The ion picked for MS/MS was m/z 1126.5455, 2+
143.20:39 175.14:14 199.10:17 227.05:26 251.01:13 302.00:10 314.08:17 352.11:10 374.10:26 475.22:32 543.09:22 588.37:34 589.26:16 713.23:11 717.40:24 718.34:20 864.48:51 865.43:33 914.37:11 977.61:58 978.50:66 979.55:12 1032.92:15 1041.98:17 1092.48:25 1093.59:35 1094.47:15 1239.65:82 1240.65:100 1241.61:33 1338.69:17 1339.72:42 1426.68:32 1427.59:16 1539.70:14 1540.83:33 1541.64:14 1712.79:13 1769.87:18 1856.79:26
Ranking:
1) (+57.02)-IPESGGDNSVFDIFELTGAAR	0.35
2) (+57.02)-LPESGGDNSVFDIFELTGAAR	0.35
3) IPE(+57.02)SGGDNSVFDIFELTGAAR	0.05
4) anything else	0.25
Observed mass: 2251.076 Da
Peaks accounted for for the first candidate: 143.20 = a1 | 175.14 = y1 | 374.10 = y4 | 475.22 = y5 | 588.37 = y6 | 589.26 = y6 M+1 | 713.23 = b7 | 717.40 = y7 | 864.48 = y8 | 865.43 = y8 M+1 | 914.37 = b9 | 977.61 = y9 | 1041.98 = y20^2 | 1092.48 = y10 | 1239.65 = y11 | 1338.69 = y12 | 1539.70 = y14

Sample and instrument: enzyme=trypsin. Peptides were fragmented with HCD. Fragment masses are of low resolution, good to about 0.5 m/z.